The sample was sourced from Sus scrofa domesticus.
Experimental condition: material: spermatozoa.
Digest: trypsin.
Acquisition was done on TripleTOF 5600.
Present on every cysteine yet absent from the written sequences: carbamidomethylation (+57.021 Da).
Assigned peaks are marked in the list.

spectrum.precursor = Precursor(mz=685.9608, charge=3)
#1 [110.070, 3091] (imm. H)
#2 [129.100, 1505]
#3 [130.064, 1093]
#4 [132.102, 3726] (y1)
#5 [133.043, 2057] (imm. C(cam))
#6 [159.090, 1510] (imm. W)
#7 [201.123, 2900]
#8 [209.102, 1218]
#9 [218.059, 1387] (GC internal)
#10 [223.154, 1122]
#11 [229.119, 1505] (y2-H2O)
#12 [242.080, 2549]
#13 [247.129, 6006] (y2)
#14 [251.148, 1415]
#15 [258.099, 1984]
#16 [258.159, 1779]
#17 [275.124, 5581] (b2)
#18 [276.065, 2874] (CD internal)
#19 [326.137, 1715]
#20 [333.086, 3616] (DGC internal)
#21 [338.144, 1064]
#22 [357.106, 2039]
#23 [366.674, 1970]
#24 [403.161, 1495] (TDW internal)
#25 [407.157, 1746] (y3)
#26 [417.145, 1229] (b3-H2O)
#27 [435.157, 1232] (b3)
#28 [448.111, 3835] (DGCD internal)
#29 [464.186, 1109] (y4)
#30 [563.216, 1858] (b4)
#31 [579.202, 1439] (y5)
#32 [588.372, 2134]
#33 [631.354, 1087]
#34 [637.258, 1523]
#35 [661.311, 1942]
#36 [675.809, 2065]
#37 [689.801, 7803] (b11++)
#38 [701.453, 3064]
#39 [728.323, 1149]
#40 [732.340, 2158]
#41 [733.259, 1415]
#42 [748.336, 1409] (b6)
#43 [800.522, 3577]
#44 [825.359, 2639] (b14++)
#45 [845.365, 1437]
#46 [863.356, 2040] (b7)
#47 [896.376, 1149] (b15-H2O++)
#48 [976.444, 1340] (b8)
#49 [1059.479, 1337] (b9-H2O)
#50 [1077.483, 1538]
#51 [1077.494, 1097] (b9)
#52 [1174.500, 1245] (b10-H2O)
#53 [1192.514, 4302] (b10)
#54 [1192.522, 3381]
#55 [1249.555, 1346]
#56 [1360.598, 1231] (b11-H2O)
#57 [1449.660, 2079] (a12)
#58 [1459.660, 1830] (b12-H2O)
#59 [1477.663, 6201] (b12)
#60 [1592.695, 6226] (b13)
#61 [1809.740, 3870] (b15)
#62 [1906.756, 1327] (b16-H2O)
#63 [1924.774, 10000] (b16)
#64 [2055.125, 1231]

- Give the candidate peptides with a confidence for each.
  {"HHCQGKDLTDWVDGCDL": "99%"}

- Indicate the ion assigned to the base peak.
  mz=1924.774; ion=b16; description=the first 16 residues (HHCQGKDLTDWVDGCD), charge 1+

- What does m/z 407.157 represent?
  The peak at m/z 407.157 comes from y3, that is, the last 3 residues (CDL), charge 1+.